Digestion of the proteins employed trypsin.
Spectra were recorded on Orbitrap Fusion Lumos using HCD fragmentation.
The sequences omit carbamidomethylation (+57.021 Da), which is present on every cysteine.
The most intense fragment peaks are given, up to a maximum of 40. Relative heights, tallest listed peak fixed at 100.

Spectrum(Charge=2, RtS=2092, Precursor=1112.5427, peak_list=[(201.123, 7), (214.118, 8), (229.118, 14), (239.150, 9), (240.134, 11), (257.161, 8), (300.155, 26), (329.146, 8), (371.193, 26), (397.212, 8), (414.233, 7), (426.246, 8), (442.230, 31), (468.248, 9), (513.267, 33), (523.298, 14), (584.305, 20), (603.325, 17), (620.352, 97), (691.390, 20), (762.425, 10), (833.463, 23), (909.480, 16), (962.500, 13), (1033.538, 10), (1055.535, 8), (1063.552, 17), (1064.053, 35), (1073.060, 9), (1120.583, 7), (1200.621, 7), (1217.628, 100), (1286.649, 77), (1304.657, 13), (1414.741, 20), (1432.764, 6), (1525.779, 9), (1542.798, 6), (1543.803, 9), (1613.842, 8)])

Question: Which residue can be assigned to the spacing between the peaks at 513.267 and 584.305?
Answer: The step is 71.038; alanine (A) has residue mass 71.037 and matches it.

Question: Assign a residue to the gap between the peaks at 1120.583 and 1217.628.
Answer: The gap amounts to 97.045; the matching residue is proline (P) at residue mass 97.053.

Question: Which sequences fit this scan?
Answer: DLAAAAAQKS(ph)PSAEAAAPPPGPR
Confidence in the match: 99%

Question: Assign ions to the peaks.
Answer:
a2+: 201.123
internal AAA: 214.118
b2+: 229.118
internal AAP: 240.134
internal QK: 257.161
b3+: 300.155
b4+: 371.193
a5+: 414.233
y4+: 426.246
b5+: 442.230
b6+: 513.267
y5+: 523.298
b7+: 584.305
y6-NH3+: 603.325
y6+: 620.352
y7+: 691.390
y8+: 762.425
y9+: 833.463
b10-H3PO4+: 909.480
y10+: 962.500
y11+: 1033.538
p-H3PO4++: 1063.552
p-H3PO4++ isotope: 1064.053
y12+: 1120.583
y13+: 1217.628
y14-H3PO4+: 1286.649
y15-H3PO4+: 1414.741
y16-H3PO4+: 1542.798
y16-H3PO4+ isotope: 1543.803
y17-H3PO4+: 1613.842

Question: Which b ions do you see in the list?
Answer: b2, b3, b4, b5, b6 and b7.